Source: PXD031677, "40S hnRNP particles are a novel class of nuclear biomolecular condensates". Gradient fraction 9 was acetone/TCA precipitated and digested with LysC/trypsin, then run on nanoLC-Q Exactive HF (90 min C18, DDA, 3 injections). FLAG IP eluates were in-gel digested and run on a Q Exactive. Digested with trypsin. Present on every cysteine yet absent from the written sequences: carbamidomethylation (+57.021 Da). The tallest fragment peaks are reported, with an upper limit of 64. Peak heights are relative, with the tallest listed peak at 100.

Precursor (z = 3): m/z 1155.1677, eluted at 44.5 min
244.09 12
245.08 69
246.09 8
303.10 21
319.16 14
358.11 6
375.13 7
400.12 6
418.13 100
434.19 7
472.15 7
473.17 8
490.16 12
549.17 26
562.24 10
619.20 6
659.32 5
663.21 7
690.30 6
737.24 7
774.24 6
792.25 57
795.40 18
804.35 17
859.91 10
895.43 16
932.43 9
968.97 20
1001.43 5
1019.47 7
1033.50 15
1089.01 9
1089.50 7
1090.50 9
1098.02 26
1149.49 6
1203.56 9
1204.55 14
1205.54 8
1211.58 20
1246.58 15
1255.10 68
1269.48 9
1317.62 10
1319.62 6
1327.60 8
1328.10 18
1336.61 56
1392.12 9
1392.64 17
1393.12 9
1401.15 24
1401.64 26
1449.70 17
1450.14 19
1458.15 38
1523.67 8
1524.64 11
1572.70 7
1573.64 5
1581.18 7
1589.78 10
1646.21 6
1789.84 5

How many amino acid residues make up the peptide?
30 residues long.

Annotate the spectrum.
internal NE 244.09
internal ED 245.08
internal MN 246.09
b2 303.10
y3 319.16
internal MNE 375.13
b3-H2O 400.12
b3 418.13
y4 434.19
internal EDMN 490.16
b4 549.17
y5 562.24
y12 2+ 659.32
b5 663.21
y6 690.30
b6-H2O 774.24
b6 792.25
y15 2+ 795.40
y7 804.35
y16 2+ 859.91
y17 2+ 895.43
y8 932.43
y18 2+ 968.97
y9 1019.47
y19 2+ 1033.50
y20-H2O 2+ 1089.01
y20-NH3 2+ 1089.50
y10 1090.50
y20 2+ 1098.02
precursor-NH3 3+ 1149.49
y11 1204.55
y22 2+ 1211.58
y23-NH3 2+ 1246.58
y23 2+ 1255.10
b10 1269.48
y12 1317.62
y24-H2O 2+ 1327.60
y24-NH3 2+ 1328.10
y24 2+ 1336.61
y25-H2O 2+ 1392.12
y25-NH3 2+ 1392.64
y25 2+ 1401.15
y26 2+ 1458.15
y27 2+ 1523.67
y28-NH3 2+ 1572.70
y28 2+ 1581.18
y15 1589.78
y17 1789.84

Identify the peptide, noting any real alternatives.
[Acetyl]-MEDMNEYSNIEEFAEGSKINASKNQQDDGK - secure, 99%

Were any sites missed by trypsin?
Cleavage did not occur after K18 and K23; the total is 2.

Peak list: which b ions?
b2, b3, b4, b5, b6 and b10.